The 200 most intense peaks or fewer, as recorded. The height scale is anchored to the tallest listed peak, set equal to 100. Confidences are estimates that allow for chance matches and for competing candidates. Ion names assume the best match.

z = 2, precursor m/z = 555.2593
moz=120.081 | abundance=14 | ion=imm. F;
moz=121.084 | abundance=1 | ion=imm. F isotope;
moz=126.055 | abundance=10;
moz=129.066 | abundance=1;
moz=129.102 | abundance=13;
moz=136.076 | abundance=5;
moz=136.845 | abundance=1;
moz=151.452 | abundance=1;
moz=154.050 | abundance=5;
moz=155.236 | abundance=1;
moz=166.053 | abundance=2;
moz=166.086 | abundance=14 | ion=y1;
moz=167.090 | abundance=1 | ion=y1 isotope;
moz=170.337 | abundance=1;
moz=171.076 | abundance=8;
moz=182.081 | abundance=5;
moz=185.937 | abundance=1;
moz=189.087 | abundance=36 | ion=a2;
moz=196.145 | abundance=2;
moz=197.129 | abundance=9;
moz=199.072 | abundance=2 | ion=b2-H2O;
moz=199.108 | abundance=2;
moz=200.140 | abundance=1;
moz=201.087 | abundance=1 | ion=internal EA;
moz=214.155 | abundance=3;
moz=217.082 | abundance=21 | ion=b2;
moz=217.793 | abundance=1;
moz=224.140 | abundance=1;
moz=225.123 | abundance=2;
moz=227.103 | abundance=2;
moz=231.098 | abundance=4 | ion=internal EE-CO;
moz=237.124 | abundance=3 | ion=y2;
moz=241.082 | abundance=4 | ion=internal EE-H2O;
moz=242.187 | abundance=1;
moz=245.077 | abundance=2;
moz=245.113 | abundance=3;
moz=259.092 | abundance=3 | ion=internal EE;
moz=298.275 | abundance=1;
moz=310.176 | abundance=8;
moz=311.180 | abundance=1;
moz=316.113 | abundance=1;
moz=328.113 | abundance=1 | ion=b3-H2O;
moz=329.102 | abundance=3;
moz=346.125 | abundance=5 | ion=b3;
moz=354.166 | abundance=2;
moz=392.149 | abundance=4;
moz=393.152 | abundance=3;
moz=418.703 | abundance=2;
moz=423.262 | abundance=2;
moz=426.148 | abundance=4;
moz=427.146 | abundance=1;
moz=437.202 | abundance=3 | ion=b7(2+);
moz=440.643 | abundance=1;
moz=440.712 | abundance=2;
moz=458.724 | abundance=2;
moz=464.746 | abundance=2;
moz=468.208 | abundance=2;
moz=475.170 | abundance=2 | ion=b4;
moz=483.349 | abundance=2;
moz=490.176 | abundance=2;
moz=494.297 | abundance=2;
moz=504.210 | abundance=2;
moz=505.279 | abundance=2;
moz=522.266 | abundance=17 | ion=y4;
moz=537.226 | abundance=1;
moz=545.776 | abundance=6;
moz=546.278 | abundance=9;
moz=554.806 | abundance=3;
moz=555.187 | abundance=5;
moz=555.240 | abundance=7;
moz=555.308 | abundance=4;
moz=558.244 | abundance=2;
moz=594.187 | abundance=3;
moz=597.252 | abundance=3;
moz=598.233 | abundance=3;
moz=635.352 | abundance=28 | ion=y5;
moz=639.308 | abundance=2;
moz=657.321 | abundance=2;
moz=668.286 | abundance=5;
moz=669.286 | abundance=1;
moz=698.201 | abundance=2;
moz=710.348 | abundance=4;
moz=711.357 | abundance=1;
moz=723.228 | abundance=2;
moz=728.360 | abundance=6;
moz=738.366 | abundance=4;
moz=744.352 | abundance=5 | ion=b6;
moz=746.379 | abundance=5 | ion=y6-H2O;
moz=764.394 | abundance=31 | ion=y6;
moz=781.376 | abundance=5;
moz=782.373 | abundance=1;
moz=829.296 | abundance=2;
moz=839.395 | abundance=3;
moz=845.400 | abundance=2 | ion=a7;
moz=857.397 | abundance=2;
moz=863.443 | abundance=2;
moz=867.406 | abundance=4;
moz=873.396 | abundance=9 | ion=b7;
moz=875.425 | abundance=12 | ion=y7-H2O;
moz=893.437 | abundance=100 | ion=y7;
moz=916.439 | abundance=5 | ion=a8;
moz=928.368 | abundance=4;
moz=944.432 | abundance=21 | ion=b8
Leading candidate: SEEEIREAF
Match confidence: secure, 99%
Other candidates: none in contention
PTMs: none | Monoisotopic mass: 1108.5037 Da | Error: +0.3 ppm | Backbone bonds with an ion: 7 of 8 | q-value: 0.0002 | Protein: Calmodulin-1 (CALM1, P0DP23) | Location: 82-90 | Precursor neutral mass: 1108.504 Da

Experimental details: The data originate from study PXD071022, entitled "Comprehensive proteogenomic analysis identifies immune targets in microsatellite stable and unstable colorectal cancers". Sampled organism(s): Homo sapiens. Recorded for this sample: material: primary tumor tissue (rectum); clinical group: rectum adenocarcinoma; extract: HLA class I peptides (W6/32 immunoprecipitation). No protease was added before measurement. Instrument used: Orbitrap Ascend.